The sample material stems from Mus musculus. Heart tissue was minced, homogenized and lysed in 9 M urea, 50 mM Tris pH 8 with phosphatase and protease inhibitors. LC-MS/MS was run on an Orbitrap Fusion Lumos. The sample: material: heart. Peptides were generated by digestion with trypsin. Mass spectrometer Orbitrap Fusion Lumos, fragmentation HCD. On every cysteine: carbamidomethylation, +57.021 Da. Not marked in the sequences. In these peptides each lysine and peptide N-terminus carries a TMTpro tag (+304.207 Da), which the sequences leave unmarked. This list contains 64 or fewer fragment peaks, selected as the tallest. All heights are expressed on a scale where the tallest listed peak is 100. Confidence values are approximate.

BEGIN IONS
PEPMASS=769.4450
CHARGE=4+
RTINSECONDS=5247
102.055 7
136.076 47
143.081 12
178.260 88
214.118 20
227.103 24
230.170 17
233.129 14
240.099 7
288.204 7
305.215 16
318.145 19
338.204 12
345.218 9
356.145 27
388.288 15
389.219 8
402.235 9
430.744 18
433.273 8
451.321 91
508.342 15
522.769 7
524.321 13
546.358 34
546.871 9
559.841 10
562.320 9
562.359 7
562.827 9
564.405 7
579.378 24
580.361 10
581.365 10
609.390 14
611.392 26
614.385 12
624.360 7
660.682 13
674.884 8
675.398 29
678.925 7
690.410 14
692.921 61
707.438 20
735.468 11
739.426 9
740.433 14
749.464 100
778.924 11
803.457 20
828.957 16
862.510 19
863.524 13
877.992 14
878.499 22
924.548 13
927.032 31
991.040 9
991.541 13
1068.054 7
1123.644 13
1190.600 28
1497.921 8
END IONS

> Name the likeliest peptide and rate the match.
EKLLEYLPEEVPYGVQQK (99%)

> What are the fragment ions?
451.321  y1 +K
579.378  y2 +Q
707.438  y3 +Q
863.524  y5 +GV
1123.644  y7 +PY
562.320  y7(2+)
546.871  b4(2+)
611.392  b5(2+) +E
692.921  b6(2+) +Y
1497.921  b7 +L
749.464  b7(2+)
862.510  b9(2+) +PE
927.032  b10(2+) +E
690.410  y3-17
227.103  internal-PE
318.145  internal-PYG
356.145  internal-PEE
102.055  E immonium
136.076  Y immonium
305.215  tag ion